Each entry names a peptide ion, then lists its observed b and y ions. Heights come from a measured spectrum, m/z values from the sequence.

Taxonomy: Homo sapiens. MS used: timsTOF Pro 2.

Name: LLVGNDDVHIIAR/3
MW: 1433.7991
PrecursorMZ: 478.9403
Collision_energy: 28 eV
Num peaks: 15
227.175 51 b2
246.156 64 y2
305.195 40 y5++
359.240 11 y3
412.243 56 y7++
469.756 55 y8++
472.324 29 y4
526.778 27 y9++
555.289 54 y10++
604.823 75 y11++
609.383 100 y5
708.452 72 y6
823.478 48 y7
938.505 12 y8
1109.570 46 y10

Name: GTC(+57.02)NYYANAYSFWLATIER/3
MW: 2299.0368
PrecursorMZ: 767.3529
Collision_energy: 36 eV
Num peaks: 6
518.293 88 y4
589.330 22 y5
702.414 94 y6
888.494 30 y7
1035.562 100 y8
1122.594 44 y9

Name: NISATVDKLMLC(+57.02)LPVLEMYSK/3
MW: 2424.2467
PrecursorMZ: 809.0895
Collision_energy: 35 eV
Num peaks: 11
315.166 31 b3
483.752 100 y8++
528.249 68 y4
586.320 16 b6
673.844 32 b12++
701.346 91 b7
829.441 27 b8
920.474 61 y15++
966.496 13 y8
1020.533 83 y17++
1099.567 32 y19++

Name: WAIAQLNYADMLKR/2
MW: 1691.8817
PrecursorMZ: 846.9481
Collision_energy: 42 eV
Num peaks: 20
258.124 95 b2
303.214 42 y2
371.208 61 b3
416.298 17 y3
442.245 52 b4
547.338 83 y4
570.303 52 b5
662.365 37 y5
683.388 20 b6
733.403 34 y6
797.430 37 b7
896.466 45 y7
1010.509 100 y8
1031.531 11 b9
1123.593 98 y9
1146.558 21 b10
1251.651 49 y10
1322.688 55 y11
1435.773 50 y12
1506.810 12 y13

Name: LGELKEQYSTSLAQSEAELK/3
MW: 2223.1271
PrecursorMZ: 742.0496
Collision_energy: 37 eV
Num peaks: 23
300.155 11 b3
389.239 75 y3
413.239 100 b4
460.277 66 y4
481.253 100 b8++
524.769 24 b9++
588.809 24 y11++
589.319 49 y5
670.377 10 b6
676.351 41 y6
710.870 59 b13++
798.436 11 b7
804.410 53 y7
842.407 55 y15++
875.447 73 y8
961.499 90 b8
988.531 12 y9
1027.518 65 y18++
1048.531 63 b9
1075.563 33 y10
1176.611 10 y11
1236.611 23 b11
1263.643 22 y12

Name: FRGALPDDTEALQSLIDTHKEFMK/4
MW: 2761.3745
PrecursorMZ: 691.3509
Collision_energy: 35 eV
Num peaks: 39
278.153 5 y2
361.198 10 b3
410.213 21 y6++
425.222 21 y3
432.235 11 b4
436.717 14 b8++
460.737 20 y7++
487.241 24 b9++
518.250 19 y8++
545.319 100 b5
551.762 27 b10++
554.264 15 y4
574.792 19 y9++
587.280 53 b11++
631.334 14 y10++
674.850 47 y11++
682.359 20 y5
707.852 10 b13++
738.879 15 y12++
757.399 36 b7
795.421 33 y13++
807.910 13 b15++
819.418 4 y6
830.940 8 y14++
872.426 21 b8
895.461 25 y15++
920.466 10 y7
945.985 4 y16++
973.474 4 b9
1003.499 24 y17++
1035.493 18 y8
1061.012 17 y18++
1102.516 10 b10
1109.538 5 y19++
1148.577 11 y9
1173.553 20 b11
1261.661 4 y10
1286.638 10 b12
1348.693 4 y11

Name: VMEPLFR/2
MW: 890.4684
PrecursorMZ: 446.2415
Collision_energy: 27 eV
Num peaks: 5
322.187 5 y2
435.271 19 y3
532.324 100 y4
661.367 25 y5
792.407 27 y6

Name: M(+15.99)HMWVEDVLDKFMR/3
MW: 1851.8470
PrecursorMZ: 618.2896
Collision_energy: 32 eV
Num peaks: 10
285.102 29 b2
453.228 7 y3
473.183 16 b7++
581.323 63 y4
696.350 100 y5
809.434 42 y6
908.502 9 y7
945.359 29 b7
1023.529 9 y8
1152.572 15 y9

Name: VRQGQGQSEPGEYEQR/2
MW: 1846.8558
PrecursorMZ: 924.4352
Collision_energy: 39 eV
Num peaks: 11
303.178 46 y2
595.283 99 y4
841.427 100 b8
878.400 43 y7
970.470 30 b9
1007.443 14 y8
1067.523 14 b10
1253.587 19 b12
1279.555 45 y11
1545.693 32 b14
1592.694 20 y14